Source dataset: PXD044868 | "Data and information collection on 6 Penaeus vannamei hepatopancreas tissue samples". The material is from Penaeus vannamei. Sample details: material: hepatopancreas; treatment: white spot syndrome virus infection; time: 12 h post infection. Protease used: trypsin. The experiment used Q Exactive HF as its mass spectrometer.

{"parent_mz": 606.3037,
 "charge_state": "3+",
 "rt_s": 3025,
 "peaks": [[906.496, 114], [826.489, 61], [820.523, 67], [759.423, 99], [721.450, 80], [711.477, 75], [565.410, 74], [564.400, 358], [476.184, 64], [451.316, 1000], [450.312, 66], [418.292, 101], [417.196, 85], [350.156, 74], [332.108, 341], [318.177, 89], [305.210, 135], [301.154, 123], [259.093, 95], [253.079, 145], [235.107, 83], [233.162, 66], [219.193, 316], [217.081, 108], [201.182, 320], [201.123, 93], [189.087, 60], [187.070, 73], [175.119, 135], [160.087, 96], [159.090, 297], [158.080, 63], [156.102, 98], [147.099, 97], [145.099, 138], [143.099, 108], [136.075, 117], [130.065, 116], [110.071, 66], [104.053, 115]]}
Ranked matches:
1. TDDISSWDADFLK(+304.21) (prob. 99%)
PTMs: an iTRAQ 8-plex tag on K13
Chemical formula: C74[13C]7H121N18[15N]O28
Theoretical neutral mass: 1815.8834 Da
Precursor mass error: +3.2 ppm
Matched intensity: 42%
Bond coverage: 6 of 12
Species: Penaeus vannamei
Observed mass: 1815.889 Da
Order not fixed by the main ion series: T1-D2, I4-A9
Identified fragments: immonium W (159.09), a2 (189.09), b2 (217.08), cleaved tag (305.21), b3 (332.11), y1 (451.32), y2 (564.40), y3 (711.48), y4 (826.49)